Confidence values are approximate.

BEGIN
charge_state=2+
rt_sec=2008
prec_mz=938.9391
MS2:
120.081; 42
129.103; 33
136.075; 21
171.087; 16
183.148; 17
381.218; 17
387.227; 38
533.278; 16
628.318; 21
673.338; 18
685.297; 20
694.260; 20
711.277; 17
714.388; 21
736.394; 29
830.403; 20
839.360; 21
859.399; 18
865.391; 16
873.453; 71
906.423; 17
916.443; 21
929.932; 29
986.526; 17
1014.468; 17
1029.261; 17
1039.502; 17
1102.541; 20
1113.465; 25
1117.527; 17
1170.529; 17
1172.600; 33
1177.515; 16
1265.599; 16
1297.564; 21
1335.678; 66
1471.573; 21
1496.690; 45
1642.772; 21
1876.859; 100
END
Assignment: FSFC[Carbamidomethyl]YDALHGVAGAYAK
Assignment confidence: 99%
Other possibilities: n/a
Modifications: carbamidomethylation on C4; Formula: C87H121N21O24S; Theoretical neutral mass: 1875.8614 Da; Intensity explained: 54%; Cleavages seen: 9 of 16; Protein: phosphoglucomutase (alpha-D-glucose-1,6-bisphosphate-dependent) (E5676_scaffold426G00420, A0A5D3E3W5); Precursor neutral mass: 1875.864 Da; Stretches of unproven order: F3-C4, D6-A7, G10-V11, A12-A14, Y15-K17
Explained peaks:
1876.859 → p+
873.453 → y9+
1335.678 → y13+
1496.690 → b14+
120.081 → imm. F
1172.600 → y12+
129.103 → y1-H2O+
736.394 → y8+
929.932 → p-H2O++
136.075 → imm. Y
1297.564 → b11+
1642.772 → y15+
381.218 → y3+
986.526 → y10+
865.391 → y16++

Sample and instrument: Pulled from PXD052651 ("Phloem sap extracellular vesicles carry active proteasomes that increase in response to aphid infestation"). The sample was obtained from Cucumis melo var. momordica. The study characterises the proteome of extracellular vesicles isolated from melon phloem sap and asks how it changes in response to aphid infestation. Vesicle samples from aphid-infested and non-infested plants were analysed; each run holds two pooled samples, with two runs per condition. Sample conditions: material: phloem sap extracellular vesicles. The proteins had been digested by trypsin. The peptides were measured on TripleTOF 5600.